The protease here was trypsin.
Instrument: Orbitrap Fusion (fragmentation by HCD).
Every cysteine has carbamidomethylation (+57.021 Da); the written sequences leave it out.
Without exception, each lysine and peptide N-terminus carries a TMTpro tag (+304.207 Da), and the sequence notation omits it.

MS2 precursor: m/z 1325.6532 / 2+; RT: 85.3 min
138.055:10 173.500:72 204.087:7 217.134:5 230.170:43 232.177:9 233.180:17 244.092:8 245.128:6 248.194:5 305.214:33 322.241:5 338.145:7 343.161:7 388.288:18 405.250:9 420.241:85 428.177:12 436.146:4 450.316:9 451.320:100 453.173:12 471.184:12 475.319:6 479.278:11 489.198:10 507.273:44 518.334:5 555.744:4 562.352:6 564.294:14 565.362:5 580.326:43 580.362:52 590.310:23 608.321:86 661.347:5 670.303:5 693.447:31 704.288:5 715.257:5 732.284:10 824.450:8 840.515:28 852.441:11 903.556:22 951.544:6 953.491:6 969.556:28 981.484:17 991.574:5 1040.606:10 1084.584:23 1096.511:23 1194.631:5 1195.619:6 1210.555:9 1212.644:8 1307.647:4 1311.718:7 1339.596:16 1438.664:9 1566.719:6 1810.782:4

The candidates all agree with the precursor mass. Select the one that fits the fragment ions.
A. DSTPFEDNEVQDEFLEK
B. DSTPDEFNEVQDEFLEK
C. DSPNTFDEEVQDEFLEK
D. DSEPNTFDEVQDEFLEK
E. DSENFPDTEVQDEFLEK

Answer: A
Matches among the b and y ions: 19 for A, 17 for B, 15 for C, 15 for D and 15 for E.

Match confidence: 99%
Ions assigned:
  217.134 int. PF-CO
  244.092 int. NE
  245.128 int. PF
  305.214 cleaved tag
  343.161 int. NEV
  420.241 b1
  451.320 y1
  479.278 a2
  489.198 int. PFED
  507.273 b2
  562.352 y2-H2O
  580.326 a3
  580.362 y2
  590.310 b3-H2O
  608.321 b3
  693.447 y3
  732.284 int. PFEDNE
  824.450 a5
  840.515 y4
  852.441 b5
  951.544 y5-H2O
  953.491 a6
  969.556 y5
  981.484 b6
  1084.584 y6
  1096.511 b7
  1194.631 y7-H2O
  1195.619 y7-NH3
  1210.555 b8
  1212.644 y7
  1311.718 y8
  1339.596 b9
  1438.664 b10
  1566.719 b11
  1810.782 b13